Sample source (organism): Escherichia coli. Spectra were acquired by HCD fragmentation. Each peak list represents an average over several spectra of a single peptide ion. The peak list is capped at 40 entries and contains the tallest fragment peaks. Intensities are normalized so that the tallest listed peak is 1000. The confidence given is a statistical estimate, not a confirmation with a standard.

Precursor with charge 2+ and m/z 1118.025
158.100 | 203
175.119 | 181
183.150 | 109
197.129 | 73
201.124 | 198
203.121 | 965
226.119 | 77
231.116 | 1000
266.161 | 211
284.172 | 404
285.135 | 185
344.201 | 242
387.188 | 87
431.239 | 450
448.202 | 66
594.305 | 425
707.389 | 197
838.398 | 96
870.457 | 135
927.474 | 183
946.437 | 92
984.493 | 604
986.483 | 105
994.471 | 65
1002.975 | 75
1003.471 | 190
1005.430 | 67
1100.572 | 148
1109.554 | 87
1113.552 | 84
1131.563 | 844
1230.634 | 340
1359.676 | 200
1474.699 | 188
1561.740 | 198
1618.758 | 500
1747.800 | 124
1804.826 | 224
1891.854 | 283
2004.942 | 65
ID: MVLSGEGSDEVFGGYLYFHK
Reliability: 99%
Molecular formula: C103H147N23O31S
Monoisotopic mass: 2234.0354 Da
Taxon: Escherichia coli
Order not fixed by the main ion series: M1-V2, H19-K20
Assigned peaks:
| m/z | ion |
|---|---|
| 201.12 | internal LS |
| 203.12 | a(2) |
| 231.12 | b(2) |
| 266.16 | y(2)-H2O |
| 284.17 | y(2) |
| 285.14 | internal FH |
| 344.20 | b(3) |
| 387.19 | internal LSGE |
| 431.24 | b(4) |
| 448.20 | internal YFH |
| 594.31 | y(4) |
| 707.39 | y(5) |
| 870.46 | y(6) |
| 927.47 | y(7) |
| 946.44 | y(17)(2+) |
| 984.49 | y(8) |
| 1002.98 | y(18)(2+) |
| 1005.43 | b(10) |
| 1131.56 | y(9) |
| 1230.63 | y(10) |
| 1359.68 | y(11) |
| 1474.70 | y(12) |
| 1561.74 | y(13) |
| 1618.76 | y(14) |
| 1747.80 | y(15) |
| 1804.83 | b(17) |
| 1891.85 | y(17) |
| 2004.94 | y(18) |